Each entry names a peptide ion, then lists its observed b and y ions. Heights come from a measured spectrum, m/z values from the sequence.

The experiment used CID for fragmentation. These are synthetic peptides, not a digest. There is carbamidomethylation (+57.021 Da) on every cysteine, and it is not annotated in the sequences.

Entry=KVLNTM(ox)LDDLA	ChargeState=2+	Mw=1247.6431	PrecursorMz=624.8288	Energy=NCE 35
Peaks
Peak: 203.139, Intensity: 4 y2
Peak: 228.171, Intensity: 3 b2
Peak: 318.166, Intensity: 3 y3
Peak: 341.255, Intensity: 12 b3
Peak: 433.193, Intensity: 4 y4
Peak: 455.298, Intensity: 8 b4
Peak: 466.250, Intensity: 4 b8^2+
Peak: 523.763, Intensity: 67 b9^2+
Peak: 546.277, Intensity: 8 y5
Peak: 556.345, Intensity: 7 b5
Peak: 580.305, Intensity: 100 b10^2+
Peak: 693.312, Intensity: 6 y6
Peak: 703.381, Intensity: 14 b6
Peak: 794.360, Intensity: 10 y7
Peak: 816.465, Intensity: 19 b7
Peak: 908.403, Intensity: 12 y8
Peak: 931.492, Intensity: 15 b8
Peak: 1021.487, Intensity: 6 y9
Peak: 1046.519, Intensity: 67 b9
Peak: 1159.603, Intensity: 1 b10
$$$$

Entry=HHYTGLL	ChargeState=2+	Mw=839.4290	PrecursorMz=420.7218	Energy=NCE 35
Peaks
Peak: 132.102, Intensity: 19 y1
Peak: 245.186, Intensity: 7 y2
Peak: 275.125, Intensity: 7 b2
Peak: 298.632, Intensity: 6 b5^2+
Peak: 302.207, Intensity: 3 y3
Peak: 355.174, Intensity: 83 b6^2+
Peak: 403.255, Intensity: 10 y4
Peak: 438.188, Intensity: 5 b3
Peak: 539.236, Intensity: 8 b4
Peak: 566.318, Intensity: 4 y5
Peak: 596.258, Intensity: 40 b5
Peak: 709.342, Intensity: 100 b6
$$$$

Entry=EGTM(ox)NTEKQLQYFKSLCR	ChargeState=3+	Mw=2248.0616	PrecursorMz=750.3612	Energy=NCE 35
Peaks
Peak: 405.718, Intensity: 12 y6^2+
Peak: 448.234, Intensity: 19 y3
Peak: 487.250, Intensity: 44 y7^2+
Peak: 535.266, Intensity: 100 y4
Peak: 551.279, Intensity: 19 y8^2+
Peak: 607.821, Intensity: 25 y9^2+
Peak: 638.796, Intensity: 19 b11^2+
Peak: 650.245, Intensity: 12 b6
Peak: 663.361, Intensity: 81 y5
Peak: 671.850, Intensity: 25 y10^2+
Peak: 735.898, Intensity: 50 y11^2+
Peak: 779.288, Intensity: 6 b7
Peak: 793.861, Intensity: 12 b13^2+
Peak: 800.419, Intensity: 31 y12^2+
Peak: 810.429, Intensity: 69 y6
Peak: 850.943, Intensity: 44 y13^2+
Peak: 901.425, Intensity: 12 b15^2+
Peak: 907.383, Intensity: 38 b8
Peak: 973.492, Intensity: 75 y7
Peak: 981.482, Intensity: 19 y15^2+
Peak: 1060.517, Intensity: 12 y17^2+
Peak: 1101.551, Intensity: 25 y8
Peak: 1148.525, Intensity: 6 b10
$$$$

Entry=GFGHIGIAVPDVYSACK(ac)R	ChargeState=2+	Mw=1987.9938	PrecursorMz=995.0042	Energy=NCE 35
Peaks
Peak: 399.178, Intensity: 5 b4
Peak: 505.255, Intensity: 2 y3
Peak: 512.262, Intensity: 14 b5
Peak: 569.283, Intensity: 5 b6
Peak: 576.292, Intensity: 2 y4
Peak: 618.806, Intensity: 2 y10^2+
Peak: 654.324, Intensity: 6 y11^2+
Peak: 663.324, Intensity: 5 y5
Peak: 682.367, Intensity: 24 b7
Peak: 707.362, Intensity: 3 b14^2+
Peak: 710.866, Intensity: 1 y12^2+
Peak: 739.377, Intensity: 3 y13^2+
Peak: 753.404, Intensity: 22 b8
Peak: 795.919, Intensity: 2 y14^2+
Peak: 822.896, Intensity: 2 b16^2+
Peak: 826.388, Intensity: 9 y6
Peak: 852.473, Intensity: 71 b9
Peak: 864.448, Intensity: 4 y15^2+
Peak: 892.959, Intensity: 3 y16^2+
Peak: 907.948, Intensity: 2 b17^2+
Peak: 925.456, Intensity: 15 y7
Peak: 949.525, Intensity: 3 b10
Peak: 966.493, Intensity: 6 y17^2+
Peak: 1040.483, Intensity: 1 y8
Peak: 1064.552, Intensity: 6 b11
Peak: 1137.536, Intensity: 100 y9
Peak: 1163.621, Intensity: 5 b12
Peak: 1236.604, Intensity: 25 y10
Peak: 1307.641, Intensity: 42 y11
Peak: 1326.684, Intensity: 3 b13
Peak: 1420.725, Intensity: 5 y12
Peak: 1477.747, Intensity: 30 y13
Peak: 1484.753, Intensity: 2 b15
Peak: 1590.831, Intensity: 8 y14
Peak: 1814.889, Intensity: 1 b17
$$$$